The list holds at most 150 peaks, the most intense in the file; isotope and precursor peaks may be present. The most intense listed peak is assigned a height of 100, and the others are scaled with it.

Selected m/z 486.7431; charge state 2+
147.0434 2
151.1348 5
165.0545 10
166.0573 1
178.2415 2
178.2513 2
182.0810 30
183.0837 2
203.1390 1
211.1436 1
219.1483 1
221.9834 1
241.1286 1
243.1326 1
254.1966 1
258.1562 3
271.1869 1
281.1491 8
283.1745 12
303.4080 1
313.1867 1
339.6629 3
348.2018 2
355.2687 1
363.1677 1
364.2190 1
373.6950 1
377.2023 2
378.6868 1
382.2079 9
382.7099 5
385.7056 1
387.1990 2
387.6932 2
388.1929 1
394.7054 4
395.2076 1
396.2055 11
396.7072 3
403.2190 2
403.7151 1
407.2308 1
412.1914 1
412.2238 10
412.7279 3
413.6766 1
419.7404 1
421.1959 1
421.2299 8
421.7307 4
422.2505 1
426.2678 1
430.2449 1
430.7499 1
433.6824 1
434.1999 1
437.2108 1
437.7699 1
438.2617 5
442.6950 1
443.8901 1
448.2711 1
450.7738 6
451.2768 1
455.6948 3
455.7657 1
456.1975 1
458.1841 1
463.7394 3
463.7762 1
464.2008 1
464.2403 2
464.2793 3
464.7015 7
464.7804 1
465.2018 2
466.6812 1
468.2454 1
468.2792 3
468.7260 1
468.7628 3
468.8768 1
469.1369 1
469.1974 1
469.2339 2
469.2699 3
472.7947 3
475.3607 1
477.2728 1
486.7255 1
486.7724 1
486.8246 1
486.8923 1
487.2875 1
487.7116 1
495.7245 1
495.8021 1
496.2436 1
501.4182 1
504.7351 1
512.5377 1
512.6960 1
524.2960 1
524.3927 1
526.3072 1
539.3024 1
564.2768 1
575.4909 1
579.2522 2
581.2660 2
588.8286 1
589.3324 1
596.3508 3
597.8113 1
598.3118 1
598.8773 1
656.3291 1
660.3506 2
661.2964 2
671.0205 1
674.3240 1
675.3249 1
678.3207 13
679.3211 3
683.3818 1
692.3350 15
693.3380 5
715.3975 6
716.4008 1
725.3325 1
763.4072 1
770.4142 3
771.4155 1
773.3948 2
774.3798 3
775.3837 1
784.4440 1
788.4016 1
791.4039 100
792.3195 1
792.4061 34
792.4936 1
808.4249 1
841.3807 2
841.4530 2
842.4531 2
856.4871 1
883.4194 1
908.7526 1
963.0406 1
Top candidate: IPHESQVY (confidence 0.99)
Molecular formula: C44H65N11O14
Precursor error: +0.4 ppm
Bond coverage: 6 of 7
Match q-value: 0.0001
Protein: Syntaxin-binding protein 3 (STXBP3, O00186)
Position in protein: 141-148
Protein's organism: Homo sapiens
Observed mass: 971.472 Da
Order not fixed by the main ion series: I1-P2
Assigned peaks: {"791.4039": "b7", "792.4061": "b7 M+1", "182.0810": "y1", "692.3350": "b6", "678.3207": "int. PHESQV", "396.2055": "b7 2+", "281.1491": "y2", "693.3380": "b6 M+1", "396.7072": "b7 2+ M+1", "679.3211": "int. PHESQV M+1", "774.3798": "b7-NH3", "183.0837": "y1 M+1", "387.6932": "b7-NH3 2+", "387.1990": "b7-H2O 2+", "773.3948": "b7-H2O", "841.3807": "y7-H2O", "348.2018": "b3", "579.2522": "int. PHESQ", "496.2436": "y4", "564.2768": "b5", "674.3240": "b6-H2O", "775.3837": "b7-NH3 M+1", "421.1959": "y7-H2O 2+", "763.4072": "a7", "388.1929": "b7-NH3 2+ M+1", "211.1436": "b2"}

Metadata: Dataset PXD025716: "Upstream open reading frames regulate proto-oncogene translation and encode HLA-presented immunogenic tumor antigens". The sample comes from Homo sapiens. No enzymatic digestion preceded the measurement of these peptides. Acquired with CID fragmentation.